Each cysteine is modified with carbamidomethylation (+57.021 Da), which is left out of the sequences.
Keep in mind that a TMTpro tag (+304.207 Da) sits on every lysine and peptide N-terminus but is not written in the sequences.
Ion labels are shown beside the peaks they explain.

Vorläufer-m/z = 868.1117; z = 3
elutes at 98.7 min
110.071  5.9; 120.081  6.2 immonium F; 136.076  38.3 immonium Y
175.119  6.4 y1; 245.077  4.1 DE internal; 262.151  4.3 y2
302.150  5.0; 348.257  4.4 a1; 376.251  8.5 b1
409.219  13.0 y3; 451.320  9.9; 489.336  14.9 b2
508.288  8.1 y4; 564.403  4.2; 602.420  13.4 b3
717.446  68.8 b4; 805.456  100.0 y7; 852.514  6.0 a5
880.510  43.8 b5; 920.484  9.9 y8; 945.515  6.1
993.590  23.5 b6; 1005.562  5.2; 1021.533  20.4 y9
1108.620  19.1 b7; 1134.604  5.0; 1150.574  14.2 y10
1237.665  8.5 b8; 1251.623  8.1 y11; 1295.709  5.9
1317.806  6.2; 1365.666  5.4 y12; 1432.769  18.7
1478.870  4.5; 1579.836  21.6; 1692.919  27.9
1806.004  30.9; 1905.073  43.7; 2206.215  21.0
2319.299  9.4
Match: ALLDYLDENTETDPSLVFSR, confident
PTMs: only the fixed ones; Formula: C109[13C]7H181N25[15N]2O40; Precursor mass error: -0.1 ppm; Matched intensity: 66%; Bonds covered: 17 of 19; From protein: Nipped-B protein (Nipbl, A0A0G2K0J4); Residues: 1648-1667

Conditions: Biological source: Rattus norvegicus. Sample details: material: hippocampus; time: young adult (8 weeks old at start); tmt mix: ethanol gavage and water gavage rats; fraction: 20. The peptides come from proteins digested with trypsin. The mass spectrometer was Q Exactive HF.